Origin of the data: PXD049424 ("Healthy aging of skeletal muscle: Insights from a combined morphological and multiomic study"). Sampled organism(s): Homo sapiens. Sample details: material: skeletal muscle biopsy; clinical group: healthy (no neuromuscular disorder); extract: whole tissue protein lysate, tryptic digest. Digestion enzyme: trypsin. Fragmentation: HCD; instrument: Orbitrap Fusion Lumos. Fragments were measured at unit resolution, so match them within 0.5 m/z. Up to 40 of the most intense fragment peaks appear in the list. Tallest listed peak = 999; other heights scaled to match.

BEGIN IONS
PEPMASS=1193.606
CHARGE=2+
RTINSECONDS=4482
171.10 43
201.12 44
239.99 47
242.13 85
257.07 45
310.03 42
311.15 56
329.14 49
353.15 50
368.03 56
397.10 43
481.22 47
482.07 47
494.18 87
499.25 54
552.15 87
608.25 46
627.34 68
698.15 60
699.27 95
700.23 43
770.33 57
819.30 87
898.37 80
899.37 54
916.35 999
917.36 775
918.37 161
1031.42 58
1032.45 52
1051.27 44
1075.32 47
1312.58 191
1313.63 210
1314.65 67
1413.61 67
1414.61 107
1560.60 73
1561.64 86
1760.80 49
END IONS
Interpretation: GLAEQQAQFTPLADPPDIEFAK
Chance of being right: 99%
Mods: none; Intensity explained: 50%; Bond coverage: 12 of 21; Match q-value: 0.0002; Protein match: Nebulin (NEB, P20929); Position in protein: 245-266; Taxon: Homo sapiens; Order not fixed by the main ion series: G1-L2, E4-Q5, A7-Q8, L12-A13, P16-I18, E19-K22
Fragment matches: b2 = 171.10, y2-17 = 201.12, b3 = 242.13, b4-18 = 353.15, b5-18 = 481.22, b5-17 = 482.07, y4 = 494.18, b5 = 499.25, y11^2+ = 608.25, b6 = 627.34, y7 = 819.30, y8-18 = 898.37, y8 = 916.35, y9 = 1031.42, y12 = 1312.58, y13 = 1413.61, y14 = 1560.60, y14 isotope = 1561.64